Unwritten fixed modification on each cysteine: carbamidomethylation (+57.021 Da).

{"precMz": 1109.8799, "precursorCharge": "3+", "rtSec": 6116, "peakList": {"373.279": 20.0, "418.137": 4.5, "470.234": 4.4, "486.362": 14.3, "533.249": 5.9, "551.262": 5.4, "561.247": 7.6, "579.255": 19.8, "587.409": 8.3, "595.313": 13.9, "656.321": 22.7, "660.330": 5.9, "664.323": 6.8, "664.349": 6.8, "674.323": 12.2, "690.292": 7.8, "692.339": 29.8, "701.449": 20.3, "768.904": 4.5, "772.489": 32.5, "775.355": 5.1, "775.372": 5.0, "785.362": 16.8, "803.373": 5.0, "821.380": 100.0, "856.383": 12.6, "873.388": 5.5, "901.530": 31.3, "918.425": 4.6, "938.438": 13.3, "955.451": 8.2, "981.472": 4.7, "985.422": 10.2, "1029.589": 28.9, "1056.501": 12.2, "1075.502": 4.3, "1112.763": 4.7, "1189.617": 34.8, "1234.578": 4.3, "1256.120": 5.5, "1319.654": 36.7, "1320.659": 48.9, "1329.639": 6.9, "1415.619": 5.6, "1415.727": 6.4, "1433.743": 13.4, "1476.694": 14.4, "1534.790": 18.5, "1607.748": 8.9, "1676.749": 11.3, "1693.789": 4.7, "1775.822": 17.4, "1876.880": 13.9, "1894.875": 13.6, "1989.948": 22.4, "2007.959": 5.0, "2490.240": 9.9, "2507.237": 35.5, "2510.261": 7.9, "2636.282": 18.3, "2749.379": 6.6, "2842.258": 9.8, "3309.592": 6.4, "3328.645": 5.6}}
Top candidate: FCASLLEPSQTLEMSVTLMCQEANTILLK (99%)
Modified residues: only the fixed ones
Molecular formula: C143H239N35O47S4
Calculated monoisotopic mass: 3326.6270 Da
Precursor error: -2.8 ppm
Backbone bonds with an ion: 18 of 28
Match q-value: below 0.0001
Precursor neutral mass: 3326.618 Da
Matched peaks:
373.28: y3
418.14: internal CQE
486.36: y4
551.26: a5
561.25: b5-H2O
579.26: b5
587.41: y5
595.31: y10 2+
656.32: internal PSQTLE
664.35: a6
674.32: b6-H2O
692.34: b6
701.45: y6
772.49: y7
803.37: b7-H2O
821.38: b7
901.53: y8
918.43: b8
1029.59: y9
1189.62: y10
1234.58: b11
1320.66: y11
1329.64: b12-H2O
1415.73: y12-H2O
1433.74: y12
1476.69: b13
1534.79: y13
1607.75: b14
1676.75: b15-H2O
1775.82: b16-H2O
1876.88: b17-H2O
1894.88: b17
1989.95: b18-H2O
2007.96: b18
2507.24: y22
2636.28: y23
2749.38: y24
2842.26: b25

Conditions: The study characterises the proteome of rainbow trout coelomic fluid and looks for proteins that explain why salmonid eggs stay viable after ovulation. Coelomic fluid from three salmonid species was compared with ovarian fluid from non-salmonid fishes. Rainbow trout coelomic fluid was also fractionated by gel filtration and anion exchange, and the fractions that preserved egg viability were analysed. Peptides were produced with trypsin as the protease. Acquired on timsTOF Pro.